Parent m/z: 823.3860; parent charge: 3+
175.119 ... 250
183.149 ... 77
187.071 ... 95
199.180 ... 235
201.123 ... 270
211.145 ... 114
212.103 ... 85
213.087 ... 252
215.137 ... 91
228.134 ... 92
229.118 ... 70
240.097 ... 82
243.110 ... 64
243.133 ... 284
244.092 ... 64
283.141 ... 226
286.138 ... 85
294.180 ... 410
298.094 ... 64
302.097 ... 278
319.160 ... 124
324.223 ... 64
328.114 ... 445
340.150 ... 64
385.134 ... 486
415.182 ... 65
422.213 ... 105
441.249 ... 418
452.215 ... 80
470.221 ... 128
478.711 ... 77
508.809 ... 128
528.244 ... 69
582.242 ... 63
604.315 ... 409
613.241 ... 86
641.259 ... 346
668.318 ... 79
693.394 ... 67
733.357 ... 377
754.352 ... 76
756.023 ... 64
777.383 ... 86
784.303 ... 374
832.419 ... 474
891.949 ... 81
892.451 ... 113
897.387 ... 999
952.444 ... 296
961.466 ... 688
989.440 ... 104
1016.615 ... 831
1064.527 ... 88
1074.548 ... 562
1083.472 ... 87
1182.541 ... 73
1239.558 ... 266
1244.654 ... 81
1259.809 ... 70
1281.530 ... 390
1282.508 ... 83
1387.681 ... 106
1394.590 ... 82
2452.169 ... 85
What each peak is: y2+ +FK at 294.180 | y3+ +F at 441.249 | y4+ +Y at 604.315 | y5+ +E at 733.357 | y6+ +V at 832.419 | y7+ +E at 961.466 | y8+ +L at 1074.548 | y10+ +GL at 1244.654 | b4+ at 422.213 | b5+ +C[Carbamidomethyl] at 582.242 | b7+ +SD at 784.303 | b8+ +L at 897.387 | b12+ at 1281.530 | b12++ at 641.259 | b13+ +L at 1394.590 | b14++ +L at 754.352 | y13-H2O++ at 777.383 | internal LP-CO at 183.149 | internal DL-CO at 201.123 | internal LP at 211.145 | internal PD at 213.087 | internal LE-CO at 215.137 | internal DL at 229.118 | internal LE at 243.133 | internal DGL at 286.138 | internal HC[Carbamidomethyl] at 298.094 | internal PDD at 328.114 | internal PDDG at 385.134
Leading candidate: NAVHC[Carbamidomethyl]SDLPDDGLLEVEYFFK (0.99)
PTMs: carbamidomethylation on C5
Molecular formula: C111H162N26O36S
Precursor error: -0.2 ppm
Matched intensity: 63%
Protein match: DM10 domain-containing protein (TRIADDRAFT_51403, B3RIX3)
Measured neutral mass: 2467.136 Da
Stretches of unproven order: N1-H4, S6-D7, P9-D11, F20-K21

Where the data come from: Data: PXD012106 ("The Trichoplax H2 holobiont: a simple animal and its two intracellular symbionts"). Source organism: Trichoplax sp. H2. Sample details: material: whole animals. Enzyme: trypsin. Fragmentation by HCD; spectra measured on Q Exactive.